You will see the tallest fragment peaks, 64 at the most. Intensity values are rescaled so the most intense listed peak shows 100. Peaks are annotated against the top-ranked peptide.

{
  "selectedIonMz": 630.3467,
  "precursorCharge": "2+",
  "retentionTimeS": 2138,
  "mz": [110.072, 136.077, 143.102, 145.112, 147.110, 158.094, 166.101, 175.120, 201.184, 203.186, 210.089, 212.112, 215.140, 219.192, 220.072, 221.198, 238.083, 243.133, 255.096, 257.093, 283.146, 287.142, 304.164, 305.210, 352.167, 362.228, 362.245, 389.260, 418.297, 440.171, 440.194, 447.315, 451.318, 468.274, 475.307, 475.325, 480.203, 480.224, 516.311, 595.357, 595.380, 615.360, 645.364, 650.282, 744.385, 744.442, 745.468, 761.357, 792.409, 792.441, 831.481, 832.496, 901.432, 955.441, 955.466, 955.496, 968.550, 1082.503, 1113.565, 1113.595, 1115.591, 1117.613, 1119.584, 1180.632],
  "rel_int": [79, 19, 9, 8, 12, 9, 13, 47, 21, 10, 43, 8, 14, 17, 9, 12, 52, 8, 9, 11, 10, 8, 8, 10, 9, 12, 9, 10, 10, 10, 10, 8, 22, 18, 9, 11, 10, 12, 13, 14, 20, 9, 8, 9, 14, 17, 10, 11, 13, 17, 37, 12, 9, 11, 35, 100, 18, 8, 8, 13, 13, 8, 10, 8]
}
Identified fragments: 175.120 (y1 +R), 304.164 (y2 +E), 516.311 (y4 +LV), 645.364 (y5 +E), 468.274 (b1 +[iTRAQ8plex]-Y), 744.385 (b3 +FE), 158.094 (y1-17), 136.077 (imm Y), 305.210 (intact tag)
Likeliest peptide: [iTRAQ8plex]-YFELVER (0.90)
Theoretical neutral mass: 1258.6864 Da; Precursor error: -6.0 ppm; Explained intensity: 14%; Cleavages seen: 5 of 6; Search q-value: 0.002

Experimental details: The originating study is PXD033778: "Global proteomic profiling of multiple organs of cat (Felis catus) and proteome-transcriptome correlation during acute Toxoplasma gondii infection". The sample comes from Felis catus. Conditions of this sample: time: 7 days post-infection. Protein digestion was performed with trypsin. Instrument for these spectra: TripleTOF 5600.